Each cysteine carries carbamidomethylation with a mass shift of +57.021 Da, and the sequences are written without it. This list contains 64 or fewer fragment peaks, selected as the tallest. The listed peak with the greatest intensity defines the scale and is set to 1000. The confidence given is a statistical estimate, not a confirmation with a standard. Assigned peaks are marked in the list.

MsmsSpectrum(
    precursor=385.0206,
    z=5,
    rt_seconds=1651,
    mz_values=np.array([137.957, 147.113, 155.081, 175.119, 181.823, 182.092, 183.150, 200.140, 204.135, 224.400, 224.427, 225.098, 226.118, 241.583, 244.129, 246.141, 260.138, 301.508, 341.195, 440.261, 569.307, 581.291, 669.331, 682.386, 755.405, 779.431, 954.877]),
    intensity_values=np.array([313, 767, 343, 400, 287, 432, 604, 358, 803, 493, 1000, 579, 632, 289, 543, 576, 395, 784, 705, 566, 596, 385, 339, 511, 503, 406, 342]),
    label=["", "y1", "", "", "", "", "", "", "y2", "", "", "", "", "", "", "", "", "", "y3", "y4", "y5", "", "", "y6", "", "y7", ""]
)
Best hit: VKVDKSELDKPLEVHGK
Posterior probability: 90%
Runners-up: none in contention
Formula: C85H145N23O27; Monoisotopic mass: 1920.0680 Da; Precursor mass error: -0.7 ppm; Share of listed intensity explained: 31%; Precursor neutral mass: 1920.067 Da; Order taken from the database: V1-K10

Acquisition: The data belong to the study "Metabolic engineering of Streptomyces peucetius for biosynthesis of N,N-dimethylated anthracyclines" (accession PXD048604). The origin of the sample is Streptomyces peucetius subsp. caesius. Proteolysis: trypsin. Fragment spectra were generated by HCD and measured on Q Exactive HF.